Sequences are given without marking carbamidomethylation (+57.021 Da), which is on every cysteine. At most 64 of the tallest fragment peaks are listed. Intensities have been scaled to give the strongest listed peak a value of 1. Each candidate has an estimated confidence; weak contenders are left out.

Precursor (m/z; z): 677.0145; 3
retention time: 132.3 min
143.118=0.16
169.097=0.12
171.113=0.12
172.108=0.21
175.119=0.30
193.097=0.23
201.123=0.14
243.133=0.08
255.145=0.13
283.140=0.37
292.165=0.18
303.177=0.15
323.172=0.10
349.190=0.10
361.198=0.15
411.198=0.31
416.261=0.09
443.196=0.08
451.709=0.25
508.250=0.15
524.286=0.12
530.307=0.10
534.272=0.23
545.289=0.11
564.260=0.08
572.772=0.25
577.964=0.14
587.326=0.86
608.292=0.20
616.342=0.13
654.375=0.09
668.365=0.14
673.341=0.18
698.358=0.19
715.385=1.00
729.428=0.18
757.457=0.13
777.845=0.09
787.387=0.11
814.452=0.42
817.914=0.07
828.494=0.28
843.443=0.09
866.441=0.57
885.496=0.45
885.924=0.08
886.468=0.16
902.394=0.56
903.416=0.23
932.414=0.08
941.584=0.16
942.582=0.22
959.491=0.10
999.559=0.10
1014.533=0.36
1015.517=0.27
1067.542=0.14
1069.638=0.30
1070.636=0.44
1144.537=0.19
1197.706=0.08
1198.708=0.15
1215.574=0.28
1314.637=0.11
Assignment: GRFPSQNDLEAVQGNIQR (0.99)
PTMs: none; Molecular formula: C85H137N29O29; Calculated monoisotopic mass: 2028.0137 Da; Precursor mass error: +3.9 ppm; Explained intensity: 46%; Bonds covered: 13 of 17; Neutral mass: 2028.022 Da
Peak assignments:
175.12 y1
303.18 y2
416.26 y3
530.31 y4
587.33 y5
715.39 y6
814.45 y7
885.50 y8
1014.53 y9
361.20 b3
673.34 b6
787.39 b7
451.71 b8++
508.25 b9++
1144.54 b10
572.77 b10++
1215.57 b11
608.29 b11++
1314.64 b12
698.36 y6-NH3
443.20 b8-NH3++
564.26 b10-NH3++
143.12 int AV-CO
171.11 int AV
243.13 int LE

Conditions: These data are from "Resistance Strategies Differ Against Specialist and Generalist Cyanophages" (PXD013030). Experimental condition: organism: Synechococcus; treatment: cyanophage infection. The digestion used trypsin. Fragment spectra were generated by HCD and measured on Q Exactive.